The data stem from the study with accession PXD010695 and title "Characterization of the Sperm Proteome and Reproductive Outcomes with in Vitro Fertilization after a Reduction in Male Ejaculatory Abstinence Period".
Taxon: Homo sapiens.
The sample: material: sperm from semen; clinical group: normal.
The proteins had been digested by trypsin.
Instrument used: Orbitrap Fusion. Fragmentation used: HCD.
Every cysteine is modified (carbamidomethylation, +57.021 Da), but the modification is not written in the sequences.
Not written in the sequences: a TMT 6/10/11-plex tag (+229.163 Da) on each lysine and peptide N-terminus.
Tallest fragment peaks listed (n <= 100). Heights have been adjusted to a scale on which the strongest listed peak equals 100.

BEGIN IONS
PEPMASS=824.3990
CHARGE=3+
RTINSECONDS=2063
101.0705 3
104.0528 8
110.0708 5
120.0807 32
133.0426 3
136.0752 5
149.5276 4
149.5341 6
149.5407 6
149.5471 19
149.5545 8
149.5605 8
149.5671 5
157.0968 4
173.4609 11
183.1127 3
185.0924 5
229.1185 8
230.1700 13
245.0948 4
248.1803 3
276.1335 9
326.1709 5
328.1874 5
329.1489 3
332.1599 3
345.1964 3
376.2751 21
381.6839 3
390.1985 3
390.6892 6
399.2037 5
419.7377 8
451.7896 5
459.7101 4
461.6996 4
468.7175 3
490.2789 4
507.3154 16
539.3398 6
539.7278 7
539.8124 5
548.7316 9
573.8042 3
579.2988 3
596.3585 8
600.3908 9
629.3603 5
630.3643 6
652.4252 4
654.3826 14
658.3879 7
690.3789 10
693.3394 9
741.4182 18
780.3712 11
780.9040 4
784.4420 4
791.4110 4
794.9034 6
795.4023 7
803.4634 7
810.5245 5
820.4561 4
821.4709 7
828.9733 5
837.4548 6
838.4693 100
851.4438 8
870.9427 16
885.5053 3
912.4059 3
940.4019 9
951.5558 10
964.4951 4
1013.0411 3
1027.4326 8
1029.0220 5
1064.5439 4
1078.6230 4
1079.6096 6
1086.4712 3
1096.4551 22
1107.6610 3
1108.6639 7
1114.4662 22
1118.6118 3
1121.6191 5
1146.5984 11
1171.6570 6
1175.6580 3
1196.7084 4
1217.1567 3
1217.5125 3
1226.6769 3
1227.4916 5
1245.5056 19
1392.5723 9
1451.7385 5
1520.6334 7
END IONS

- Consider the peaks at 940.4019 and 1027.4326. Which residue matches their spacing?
  Observed difference: 87.0307. Matching residue: serine (S). Residue mass: 87.0320.

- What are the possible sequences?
  DFSNSCSSMFQLPSFMK
Reliability: very strong

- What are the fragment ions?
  {"y1": 376.2751, "y2": 507.3154, "y3": 654.3826, "y4": 741.4182, "y5": 838.4693, "y5^2": 419.7377, "y6": 951.5558, "y7": 1079.6096, "y8": 1226.6769, "b1": 345.1964, "b3": 579.2988, "b4": 693.3394, "b5": 780.3712, "b6": 940.4019, "b7": 1027.4326, "b8": 1114.4662, "b9": 1245.5056, "b10": 1392.5723, "b11": 1520.6334, "y5-H2O": 820.4561, "b8-H2O": 1096.4551, "b9-H2O": 1227.4916, "a6": 912.4059, "a8": 1086.4712, "a9": 1217.5125, "internal-PS-CO": 157.0968, "internal-PS": 185.0924, "internal-FQ": 276.1335, "internal-PSF": 332.1599, "immonium Q": 101.0705, "immonium M": 104.0528, "immonium F": 120.0807, "immonium C(cam)": 133.0426, "cleaved tag": 230.1700}

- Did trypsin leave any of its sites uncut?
  Missed sites: 0.

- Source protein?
  O(6)-methylguanine-induced apoptosis 2 (STPG1, Q5TH74), residues 125 to 141.

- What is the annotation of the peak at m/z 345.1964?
  The peak at m/z 345.1964 is b1: the first residue (D), charge 1+.

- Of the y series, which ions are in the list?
  y1, y2, y3, y4, y5, y6, y7 and y8.